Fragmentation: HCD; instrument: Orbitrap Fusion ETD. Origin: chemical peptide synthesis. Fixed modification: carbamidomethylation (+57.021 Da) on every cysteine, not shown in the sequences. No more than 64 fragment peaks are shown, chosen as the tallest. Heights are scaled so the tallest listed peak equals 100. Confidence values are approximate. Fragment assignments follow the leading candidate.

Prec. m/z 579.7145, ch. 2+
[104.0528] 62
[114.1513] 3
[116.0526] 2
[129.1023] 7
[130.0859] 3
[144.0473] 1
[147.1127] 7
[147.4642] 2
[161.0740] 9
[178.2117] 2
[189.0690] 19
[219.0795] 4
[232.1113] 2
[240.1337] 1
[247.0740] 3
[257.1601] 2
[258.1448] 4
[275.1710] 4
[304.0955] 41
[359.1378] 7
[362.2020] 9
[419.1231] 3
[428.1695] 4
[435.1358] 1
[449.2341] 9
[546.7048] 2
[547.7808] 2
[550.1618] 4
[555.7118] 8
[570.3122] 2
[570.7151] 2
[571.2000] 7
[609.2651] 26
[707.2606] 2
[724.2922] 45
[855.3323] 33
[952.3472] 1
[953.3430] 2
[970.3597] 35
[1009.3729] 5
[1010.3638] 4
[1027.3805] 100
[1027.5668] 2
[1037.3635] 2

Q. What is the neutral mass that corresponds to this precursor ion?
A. Subtract 1.00728 from the m/z and multiply the result by 2: 1157.414 Da.

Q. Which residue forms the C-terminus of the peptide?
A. K, that is, lysine.

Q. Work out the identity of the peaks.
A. {"147.1127": "y1 +K", "275.1710": "y2 +Q", "362.2020": "y3 +S", "449.2341": "y4 +S", "609.2651": "y5 +C", "724.2922": "y6 +D", "855.3323": "y7 +M", "428.1695": "y7^2+", "970.3597": "y8 +D", "1027.3805": "y9 +G", "189.0690": "b2 +MG", "304.0955": "b3 +D", "435.1358": "b4 +M", "550.1618": "b5 +D", "129.1023": "y1-H2O", "130.0859": "y1-NH3", "257.1601": "y2-H2O", "258.1448": "y2-NH3", "707.2606": "y6-NH3", "952.3472": "y8-H2O", "1009.3729": "y9-H2O", "161.0740": "a2", "571.2000": "p-NH3^2+", "219.0795": "int DM-CO", "247.0740": "int DM", "419.1231": "int GDMD", "104.0528": "imm M", "953.3430": "y8-H2O M+1", "1010.3638": "y9-H2O M+1"}

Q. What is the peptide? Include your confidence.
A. MGDMDCSSQK 0.99